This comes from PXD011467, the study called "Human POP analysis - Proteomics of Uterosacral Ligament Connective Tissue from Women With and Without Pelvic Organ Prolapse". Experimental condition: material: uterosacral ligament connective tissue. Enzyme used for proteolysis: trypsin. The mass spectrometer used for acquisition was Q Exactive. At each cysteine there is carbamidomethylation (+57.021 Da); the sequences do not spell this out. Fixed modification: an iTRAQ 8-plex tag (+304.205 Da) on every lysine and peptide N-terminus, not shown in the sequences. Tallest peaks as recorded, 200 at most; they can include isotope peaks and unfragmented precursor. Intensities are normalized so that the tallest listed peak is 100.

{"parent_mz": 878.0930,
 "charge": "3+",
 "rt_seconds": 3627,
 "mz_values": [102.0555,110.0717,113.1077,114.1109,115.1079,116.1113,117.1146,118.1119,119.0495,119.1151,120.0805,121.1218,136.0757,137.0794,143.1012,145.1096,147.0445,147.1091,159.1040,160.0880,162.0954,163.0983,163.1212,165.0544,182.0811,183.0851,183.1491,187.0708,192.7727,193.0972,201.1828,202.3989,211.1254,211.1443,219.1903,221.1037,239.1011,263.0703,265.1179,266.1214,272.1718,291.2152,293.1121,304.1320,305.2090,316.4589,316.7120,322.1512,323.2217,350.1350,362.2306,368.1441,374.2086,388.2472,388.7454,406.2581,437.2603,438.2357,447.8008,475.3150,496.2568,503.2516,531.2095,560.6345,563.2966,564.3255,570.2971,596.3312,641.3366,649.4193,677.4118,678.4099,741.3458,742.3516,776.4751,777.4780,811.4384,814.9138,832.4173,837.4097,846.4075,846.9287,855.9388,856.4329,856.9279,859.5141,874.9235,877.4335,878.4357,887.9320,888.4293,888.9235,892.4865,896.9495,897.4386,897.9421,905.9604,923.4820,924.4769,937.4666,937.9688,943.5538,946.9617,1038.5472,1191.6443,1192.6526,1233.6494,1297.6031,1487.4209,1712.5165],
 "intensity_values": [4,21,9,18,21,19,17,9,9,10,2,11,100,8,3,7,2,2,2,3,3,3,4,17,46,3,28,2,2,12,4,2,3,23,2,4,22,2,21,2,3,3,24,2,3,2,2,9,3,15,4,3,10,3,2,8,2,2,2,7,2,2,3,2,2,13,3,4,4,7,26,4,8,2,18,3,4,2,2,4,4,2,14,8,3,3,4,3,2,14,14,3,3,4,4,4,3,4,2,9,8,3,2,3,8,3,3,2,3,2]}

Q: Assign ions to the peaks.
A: 182.0811: y1, 239.1011: y2, 368.1441: y3, 531.2095: y4, 741.3458: y6, 406.2581: b1, 564.3255: b3, 677.4118: b4, 776.4751: b5, 1038.5472: b7, 1297.6031: b10, 846.4075: b14(2+), 896.9495: b15(2+), 350.1350: y3-H2O, 859.5141: b6-CH4SO, 837.4097: b14-H2O(2+), 887.9320: b15-H2O(2+), 937.4666: b16-H2O(2+), 649.4193: a4, 183.1491: int. PI-CO, 187.0708: int. EG, 211.1443: int. PI, 263.0703: int. M[+15.9949]D, 265.1179: int. YE-CO, 293.1121: int. YE, 374.2086: int. PIY, 503.2516: int. PIYE, 102.0555: imm E, 110.0717: imm H, 136.0757: imm Y, 305.2090: whole tag, 113.1077: reporter, 114.1109: reporter, 115.1079: reporter, 116.1113: reporter, 117.1146: reporter, 118.1119: reporter, 119.1151: reporter, 121.1218: reporter, 137.0794: imm Y M+1, 183.0851: y1 M+1, 266.1214: int. YE-CO M+1, 678.4099: b4 M+1, 742.3516: y6 M+1, 777.4780: b5 M+1, 888.4293: b15-H2O(2+) M+1, 888.9235: b15-H2O(2+) M+2, 937.9688: b16-H2O(2+) M+1

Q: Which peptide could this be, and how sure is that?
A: TTGIVM[+15.9949]DSGDGVTHTVPIYEGY, very strong, 99%